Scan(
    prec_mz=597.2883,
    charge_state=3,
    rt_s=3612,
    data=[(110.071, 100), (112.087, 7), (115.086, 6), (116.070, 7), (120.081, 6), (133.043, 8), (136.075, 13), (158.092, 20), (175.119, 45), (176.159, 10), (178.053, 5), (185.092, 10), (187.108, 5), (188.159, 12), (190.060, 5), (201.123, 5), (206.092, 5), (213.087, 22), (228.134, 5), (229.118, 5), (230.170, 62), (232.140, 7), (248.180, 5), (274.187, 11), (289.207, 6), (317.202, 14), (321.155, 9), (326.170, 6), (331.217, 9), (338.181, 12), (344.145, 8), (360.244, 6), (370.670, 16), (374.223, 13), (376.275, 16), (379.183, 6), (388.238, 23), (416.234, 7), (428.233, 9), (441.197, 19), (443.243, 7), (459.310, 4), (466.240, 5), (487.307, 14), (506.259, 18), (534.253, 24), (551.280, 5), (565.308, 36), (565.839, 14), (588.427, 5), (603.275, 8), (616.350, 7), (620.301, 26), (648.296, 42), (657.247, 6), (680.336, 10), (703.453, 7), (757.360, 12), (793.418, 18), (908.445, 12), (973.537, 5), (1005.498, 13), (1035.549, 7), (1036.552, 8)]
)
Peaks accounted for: imm. H at 110.071; imm. R-NH3 at 112.087; imm. C(cam) at 133.043; imm. Y at 136.075; y1-NH3 at 158.092; y1 at 175.119; PD-CO internal at 185.092; DL-CO internal at 201.123; PD internal at 213.087; VQ internal at 228.134; DL internal at 229.118; intact tag at 230.170; a1 at 289.207; b1 at 317.202; y2-NH3 at 321.155; PDL internal at 326.170; y2 at 338.181; DLD internal at 344.145; b2 at 374.223; PDLD internal at 441.197; y3 at 466.240; a3 at 506.259; b3 at 534.253; y4 at 565.308; a4 at 620.301; b4 at 648.296; y5 at 680.336; y6 at 793.418; y7 at 908.445; y8 at 1005.498
Call: (tmt)-SGC(cam)NHPDLDVQYR
Confidence: near certain
PTMs: a TMT 6/10/11-plex tag on the N-terminus and carbamidomethylation on C3
Formula: C72[13C]4H117N22[15N]O25S
Monoisotopic mass: 1788.8416 Da
Explained intensity: 68%
Protein: Urokinase plasminogen activator surface receptor (PLAUR, Q03405)
Position in protein: 291-303

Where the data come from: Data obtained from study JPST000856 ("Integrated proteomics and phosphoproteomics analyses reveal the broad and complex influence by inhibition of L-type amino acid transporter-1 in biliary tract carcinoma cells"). Origin (species): Homo sapiens. Experimental condition: strain: KKU-100; material: biliary tract cancer cells; extract: whole proteome. Enzymatic digestion was performed using trypsin. Mass spectrometer: Q Exactive.